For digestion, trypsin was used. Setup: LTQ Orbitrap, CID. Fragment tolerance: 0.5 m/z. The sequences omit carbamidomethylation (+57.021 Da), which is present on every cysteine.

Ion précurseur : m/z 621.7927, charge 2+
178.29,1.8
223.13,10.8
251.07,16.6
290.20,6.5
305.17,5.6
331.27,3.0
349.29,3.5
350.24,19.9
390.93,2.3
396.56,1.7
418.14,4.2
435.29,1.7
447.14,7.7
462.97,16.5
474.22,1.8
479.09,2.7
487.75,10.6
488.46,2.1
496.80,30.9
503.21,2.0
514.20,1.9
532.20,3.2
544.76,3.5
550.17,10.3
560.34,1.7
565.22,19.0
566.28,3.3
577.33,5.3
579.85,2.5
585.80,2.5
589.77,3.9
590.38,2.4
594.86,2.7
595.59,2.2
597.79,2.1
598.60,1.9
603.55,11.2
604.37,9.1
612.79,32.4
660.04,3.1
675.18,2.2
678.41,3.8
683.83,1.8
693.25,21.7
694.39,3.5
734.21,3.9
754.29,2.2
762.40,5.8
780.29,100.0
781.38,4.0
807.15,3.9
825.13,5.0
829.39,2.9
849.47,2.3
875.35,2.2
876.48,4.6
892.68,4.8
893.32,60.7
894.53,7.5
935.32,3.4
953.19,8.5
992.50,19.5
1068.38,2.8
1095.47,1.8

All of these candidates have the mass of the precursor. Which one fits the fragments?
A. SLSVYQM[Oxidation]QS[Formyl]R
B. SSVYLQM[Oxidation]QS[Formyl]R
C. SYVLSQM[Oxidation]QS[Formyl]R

C, peptide SYVLSQM[Oxidation]QS[Formyl]R. The b and y ions that match come to 9 for A, 9 for B and 18 for C.

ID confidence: 0.90
Peaks accounted for: 780.29 y6, 893.32 y7, 612.79 parent-H2O 2+, 496.80 y8 2+, 693.25 y5, 350.24 b3, 992.50 y8, 565.22 y4, 251.07 b2, 462.97 b4, 223.13 a2, 487.75 y8-H2O 2+, 550.17 b5, 953.19 b8, 447.14 y7 2+, 290.20 y2, 762.40 y6-H2O, 876.48 y7-NH3, 418.14 y3, 781.38 y6 13C, 678.41 b6, 694.39 y5 13C, 935.32 b8-H2O, 566.28 y4 13C, 532.20 b5-H2O, 1068.38 b9, 875.35 y7-H2O, 675.18 y5-H2O